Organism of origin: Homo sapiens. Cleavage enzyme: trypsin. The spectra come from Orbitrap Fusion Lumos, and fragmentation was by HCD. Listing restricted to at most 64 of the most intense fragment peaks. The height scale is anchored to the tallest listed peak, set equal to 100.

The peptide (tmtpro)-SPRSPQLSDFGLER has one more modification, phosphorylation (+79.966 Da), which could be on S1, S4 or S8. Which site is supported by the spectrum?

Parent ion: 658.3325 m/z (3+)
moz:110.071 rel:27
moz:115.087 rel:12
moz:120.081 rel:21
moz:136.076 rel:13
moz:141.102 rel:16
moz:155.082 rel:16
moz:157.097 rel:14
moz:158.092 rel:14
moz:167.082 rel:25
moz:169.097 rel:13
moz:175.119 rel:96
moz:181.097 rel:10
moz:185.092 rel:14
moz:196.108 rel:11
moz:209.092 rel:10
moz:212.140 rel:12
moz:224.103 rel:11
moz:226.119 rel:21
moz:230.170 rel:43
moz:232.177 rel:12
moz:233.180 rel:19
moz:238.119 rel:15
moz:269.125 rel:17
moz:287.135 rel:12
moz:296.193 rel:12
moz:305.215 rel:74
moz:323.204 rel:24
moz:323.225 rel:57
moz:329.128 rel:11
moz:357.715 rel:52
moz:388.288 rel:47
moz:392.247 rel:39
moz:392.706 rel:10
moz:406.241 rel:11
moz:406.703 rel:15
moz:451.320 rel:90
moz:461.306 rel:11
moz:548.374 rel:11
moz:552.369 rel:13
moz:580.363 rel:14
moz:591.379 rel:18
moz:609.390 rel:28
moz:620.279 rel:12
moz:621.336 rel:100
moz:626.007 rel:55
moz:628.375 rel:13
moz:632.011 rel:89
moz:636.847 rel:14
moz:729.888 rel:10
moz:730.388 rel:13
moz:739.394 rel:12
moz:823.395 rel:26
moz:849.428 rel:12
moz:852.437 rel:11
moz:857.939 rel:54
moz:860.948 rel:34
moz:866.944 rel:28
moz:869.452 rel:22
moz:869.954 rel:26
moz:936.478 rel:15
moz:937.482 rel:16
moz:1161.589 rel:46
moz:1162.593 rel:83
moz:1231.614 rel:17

The ions b3++ at 323.204 and b1 at 392.247 fit S4 and not S1. The ion evidence from y7 at 823.395, y8 at 936.478 and y10 at 1161.589 matches a modified S4 and not a modification on S8. The modification is assigned to S4: (tmtpro)-SPRS(ph)PQLSDFGLER.

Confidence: almost certain
Fragment matches:
175.119,y1
621.336,y5
823.395,y7
936.478,y8
1161.589,y10
392.247,b1
323.204,b3++
406.703,b4++
158.092,y1-NH3
287.135,y2-NH3
628.375,b3-NH3
357.715,b4-H3PO4++
406.241,b5-H3PO4++
729.888,b11-H3PO4++
461.306,a2
120.081,imm F
305.215,tag ion
730.388,b11-H3PO4++ M+1
937.482,y8 M+1